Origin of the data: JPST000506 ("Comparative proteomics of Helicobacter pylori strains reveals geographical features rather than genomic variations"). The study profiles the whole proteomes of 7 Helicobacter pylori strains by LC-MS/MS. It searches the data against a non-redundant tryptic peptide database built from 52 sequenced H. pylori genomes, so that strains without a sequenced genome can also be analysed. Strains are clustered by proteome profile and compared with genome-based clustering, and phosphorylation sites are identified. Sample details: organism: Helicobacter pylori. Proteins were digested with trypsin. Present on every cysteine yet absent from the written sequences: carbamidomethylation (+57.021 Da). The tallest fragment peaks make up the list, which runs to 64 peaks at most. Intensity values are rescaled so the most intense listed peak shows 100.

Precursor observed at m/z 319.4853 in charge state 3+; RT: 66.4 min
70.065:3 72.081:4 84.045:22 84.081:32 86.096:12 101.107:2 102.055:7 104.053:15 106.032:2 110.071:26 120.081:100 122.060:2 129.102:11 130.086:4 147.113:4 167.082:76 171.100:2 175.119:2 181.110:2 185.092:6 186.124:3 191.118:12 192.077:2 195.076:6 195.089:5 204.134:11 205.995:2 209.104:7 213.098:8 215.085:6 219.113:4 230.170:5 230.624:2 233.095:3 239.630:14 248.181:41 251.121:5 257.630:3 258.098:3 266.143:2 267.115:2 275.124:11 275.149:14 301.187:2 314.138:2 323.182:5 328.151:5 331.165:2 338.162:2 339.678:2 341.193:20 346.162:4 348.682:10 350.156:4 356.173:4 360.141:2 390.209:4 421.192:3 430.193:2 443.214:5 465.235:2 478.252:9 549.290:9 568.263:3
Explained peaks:
ion	m/z
imm F	120.08
imm K-NH3	84.08
imm H	110.07
imm E-H2O	84.05
y3	341.19
imm M	104.05
y4++	239.63
y5++	275.15
int. FA-CO	191.12
y1-H2O	129.10
int. HH	275.12
y2	204.13
y6++	348.68
y4	478.25
y5	549.29
int. AH	209.10
a1	102.06
int. HG	195.09
y3-H2O	323.18
y1-NH3	130.09
y1	147.11
int. FAH	356.17
int. AHH	346.16
int. FA	219.11
int. MFA	350.16
a2	233.10
y2-H2O	186.12
y3++	171.10
int. AH-CO	181.11
imm K	101.11
Peptide call: EMFAHHGK [firm, 99%]
Modifications: none | Formula: C42H61N13O11S | Error: +0.7 ppm | Intensity explained: 62% | Bond coverage: 6 of 7 | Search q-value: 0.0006 | Source protein: Urease subunit beta (ureB, P69996) | Position in protein: 477-484 | Species: Helicobacter pylori | Neutral mass: 955.434 Da | Order taken from the database: E1-M2